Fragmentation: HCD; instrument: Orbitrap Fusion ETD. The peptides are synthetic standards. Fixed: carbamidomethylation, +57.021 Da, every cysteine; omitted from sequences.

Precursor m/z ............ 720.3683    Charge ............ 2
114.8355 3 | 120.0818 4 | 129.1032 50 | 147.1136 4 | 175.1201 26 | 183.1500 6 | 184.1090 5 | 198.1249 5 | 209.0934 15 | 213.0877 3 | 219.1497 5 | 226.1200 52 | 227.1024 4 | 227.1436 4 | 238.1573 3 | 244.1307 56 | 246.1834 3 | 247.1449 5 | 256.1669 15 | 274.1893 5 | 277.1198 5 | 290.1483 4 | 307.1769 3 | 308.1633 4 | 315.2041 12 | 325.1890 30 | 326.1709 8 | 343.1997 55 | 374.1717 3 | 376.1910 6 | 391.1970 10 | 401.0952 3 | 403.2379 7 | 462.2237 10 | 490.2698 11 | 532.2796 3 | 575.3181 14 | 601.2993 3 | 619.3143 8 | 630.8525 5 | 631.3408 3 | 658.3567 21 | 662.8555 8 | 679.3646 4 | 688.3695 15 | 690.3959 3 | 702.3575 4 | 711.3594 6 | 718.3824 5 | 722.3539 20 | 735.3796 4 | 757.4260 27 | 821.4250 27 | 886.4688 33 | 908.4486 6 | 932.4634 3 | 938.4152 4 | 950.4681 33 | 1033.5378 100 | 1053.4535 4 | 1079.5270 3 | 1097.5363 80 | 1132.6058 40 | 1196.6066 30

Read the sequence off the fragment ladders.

In neutral form, the 2+ precursor at m/z 720.3683 has a mass of 1438.722 Da.

Reading from the C-terminal end, the y series starts at water plus a proton (19.018):
y1 175.1201: +156.1023 = R
y2 290.1483: +115.0282 = D
y3 391.1970: +101.0487 = T
y5 575.3181: +184.1211 = possibly A + L/I (order not shown)
y6 722.3539: +147.0358 = M(+15.99)
y7 821.4250: +99.0711 = V
y8 950.4681: +129.0431 = E
y9 1097.5363: +147.0682 = F
y10 1196.6066: +99.0703 = V
Subtract the last y ion from the whole peptide (MH+): 243.12 = possibly D + K, or R + S (order not shown)

b ladder from the N-terminus, baseline proton = 1.007:
b2 244.1307: +243.1234 = possibly D + K, or R + S (order not shown)
b3 343.1997: +99.0690 = V
b4 490.2698: +147.0701 = F
b5 619.3143: +129.0445 = E
b6 718.3824: +99.0681 = V

Partial sequence: [gap 243.1234]VFEVM[+15.9949][gap 184.1211]TDR.

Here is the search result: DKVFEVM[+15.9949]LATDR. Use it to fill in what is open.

243.1234 Da is DK, whose residues add up to 243.122.
184.1211 Da is LA, whose residues add up to 184.121.
The peptide's calculated mass is 1438.713 Da.

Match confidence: firm, 99%
Fragment assignments: immonium F 120.08, y1+ 175.12, VF-CO internal 219.15, b2-H2O+ 226.12, b2-NH3+ 227.10, b2+ 244.13, VF internal 247.14, FE internal 277.12, y2+ 290.15, a3+ 315.20, b3-H2O+ 325.19, b3-NH3+ 326.17, b3+ 343.20, y3-NH3+ 374.17, VFE internal 376.19, y3+ 391.20, b4+ 490.27, y5+ 575.32, b5-H2O+ 601.30, b5+ 619.31, y11-CH4SO++ 630.85, y6-CH4SO+ 658.36, y11++ 662.86, precursor-CH4SO++ 688.37, a6+ 690.40, precursor-H2O++ 711.36, b6+ 718.38, y6+ 722.35, y7-CH4SO+ 757.43, y7+ 821.43, y8-CH4SO+ 886.47, y8-H2O+ 932.46, y8+ 950.47, y9-CH4SO+ 1033.54, y9-H2O+ 1079.53, y9+ 1097.54, y10-CH4SO+ 1132.61, y10+ 1196.61